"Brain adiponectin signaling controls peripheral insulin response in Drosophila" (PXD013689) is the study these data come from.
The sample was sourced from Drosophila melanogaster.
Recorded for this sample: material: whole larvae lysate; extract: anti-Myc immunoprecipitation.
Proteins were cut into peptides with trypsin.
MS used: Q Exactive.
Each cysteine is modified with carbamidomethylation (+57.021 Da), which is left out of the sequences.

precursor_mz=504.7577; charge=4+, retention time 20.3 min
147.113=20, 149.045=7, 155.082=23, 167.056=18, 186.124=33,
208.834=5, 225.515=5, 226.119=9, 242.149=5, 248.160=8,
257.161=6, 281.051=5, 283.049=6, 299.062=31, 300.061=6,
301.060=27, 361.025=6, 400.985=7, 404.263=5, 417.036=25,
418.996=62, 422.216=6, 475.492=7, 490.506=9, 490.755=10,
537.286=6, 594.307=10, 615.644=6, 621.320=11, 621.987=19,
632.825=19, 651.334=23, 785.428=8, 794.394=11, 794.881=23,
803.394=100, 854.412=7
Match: GPAGKPSQSRPSNTGGSTTTK, probability 90%
Precursor mass error: -0.7 ppm
Intensity explained: 55%
Bonds covered: 10 of 20
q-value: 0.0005
Residues the ladder does not order: G4-K5, P6-N13, S17-T19
What each peak is:
ion	m/z
y1 +K	147.113
y2 +T	248.160
y5 +STT	537.286
y6 +G	594.307
y7 +G	651.334
y16++	803.394
y19+++ +AGK	621.320
y20++++ +P	490.506
b2 +GP	155.082
b3 +A	226.119
b13++	632.825
b13+++	422.216
y16-H2O++	794.394
y16-NH3++	794.881
GK internal	186.124
AGK internal	257.161
y20++++ iso1	490.755